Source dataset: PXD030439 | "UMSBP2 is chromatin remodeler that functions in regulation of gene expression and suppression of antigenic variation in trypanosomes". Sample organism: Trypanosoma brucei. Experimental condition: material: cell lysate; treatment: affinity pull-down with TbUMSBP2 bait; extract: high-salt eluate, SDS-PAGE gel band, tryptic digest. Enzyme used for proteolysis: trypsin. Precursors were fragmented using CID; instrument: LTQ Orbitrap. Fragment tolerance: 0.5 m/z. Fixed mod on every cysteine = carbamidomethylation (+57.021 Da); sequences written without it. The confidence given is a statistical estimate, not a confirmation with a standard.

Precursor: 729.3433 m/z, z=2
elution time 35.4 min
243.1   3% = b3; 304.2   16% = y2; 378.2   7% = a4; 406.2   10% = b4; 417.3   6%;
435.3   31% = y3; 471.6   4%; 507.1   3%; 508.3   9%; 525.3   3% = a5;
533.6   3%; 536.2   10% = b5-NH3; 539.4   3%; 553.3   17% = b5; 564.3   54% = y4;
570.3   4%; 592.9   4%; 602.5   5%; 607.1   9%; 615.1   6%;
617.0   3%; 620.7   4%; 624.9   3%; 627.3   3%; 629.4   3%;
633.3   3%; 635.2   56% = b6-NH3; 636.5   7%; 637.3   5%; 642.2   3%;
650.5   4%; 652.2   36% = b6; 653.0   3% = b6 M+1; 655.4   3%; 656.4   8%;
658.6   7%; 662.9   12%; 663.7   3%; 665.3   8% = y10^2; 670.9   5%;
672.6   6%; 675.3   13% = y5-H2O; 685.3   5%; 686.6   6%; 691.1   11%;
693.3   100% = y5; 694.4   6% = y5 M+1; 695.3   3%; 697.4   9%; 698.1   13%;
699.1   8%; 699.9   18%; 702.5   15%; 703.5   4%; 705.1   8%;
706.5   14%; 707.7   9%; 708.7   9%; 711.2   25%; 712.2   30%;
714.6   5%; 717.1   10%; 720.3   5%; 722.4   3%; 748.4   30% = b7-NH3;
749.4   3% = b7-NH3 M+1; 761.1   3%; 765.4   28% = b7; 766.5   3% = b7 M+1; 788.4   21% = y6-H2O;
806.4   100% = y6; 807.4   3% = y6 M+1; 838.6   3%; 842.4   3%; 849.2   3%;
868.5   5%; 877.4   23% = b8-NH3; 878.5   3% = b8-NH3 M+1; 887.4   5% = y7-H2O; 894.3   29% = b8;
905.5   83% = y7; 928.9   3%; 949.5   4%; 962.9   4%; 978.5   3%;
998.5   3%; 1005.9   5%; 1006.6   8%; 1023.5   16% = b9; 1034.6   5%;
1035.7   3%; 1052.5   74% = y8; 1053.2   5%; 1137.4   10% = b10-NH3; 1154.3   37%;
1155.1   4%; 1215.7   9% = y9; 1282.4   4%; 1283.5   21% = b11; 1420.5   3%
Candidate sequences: {"GANYFVLEEMER": 0.99}
Modified residues: none | Calculated monoisotopic mass: 1456.6657 Da | Precursor error: +4.4 ppm | Explained intensity: 65% | Backbone bonds with an ion: 10 of 11 | Protein match: T-complex protein 1 subunit alpha (Tb11.01.8510, Q381B0) | Organism: Trypanosoma brucei